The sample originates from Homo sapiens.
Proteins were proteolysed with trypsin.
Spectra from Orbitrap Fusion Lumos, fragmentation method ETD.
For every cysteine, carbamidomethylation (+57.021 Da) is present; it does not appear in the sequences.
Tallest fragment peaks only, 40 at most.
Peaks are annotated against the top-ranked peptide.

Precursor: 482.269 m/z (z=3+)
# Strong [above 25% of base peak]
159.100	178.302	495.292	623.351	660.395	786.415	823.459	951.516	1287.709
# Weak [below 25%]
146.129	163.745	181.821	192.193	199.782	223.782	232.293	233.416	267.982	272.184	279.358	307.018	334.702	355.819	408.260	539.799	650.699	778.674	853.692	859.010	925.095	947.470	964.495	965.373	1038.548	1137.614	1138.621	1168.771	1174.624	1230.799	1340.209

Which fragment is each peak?
m/z 146.129: c1
m/z 159.100: z1
m/z 272.184: z2
m/z 408.260: c3
m/z 495.292: c4
m/z 623.351: c5
m/z 660.395: z5
m/z 786.415: c6
m/z 823.459: z6
m/z 951.516: z7
m/z 1038.548: z8
m/z 1137.614: z9
m/z 1138.621: z9+H
m/z 1174.624: c9
m/z 1287.709: c10

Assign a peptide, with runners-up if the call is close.
KYVSQYYPKLR [secure]

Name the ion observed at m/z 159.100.
m/z 159.100 is assigned as z1, that is, the last residue (R), charge 1+.

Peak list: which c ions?
c1, c3, c4, c5, c6, c9 and c10.

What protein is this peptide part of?
Heterochromatin protein 1-binding protein 3 (HP1BP3, Q5SSJ5), residues 283 to 293.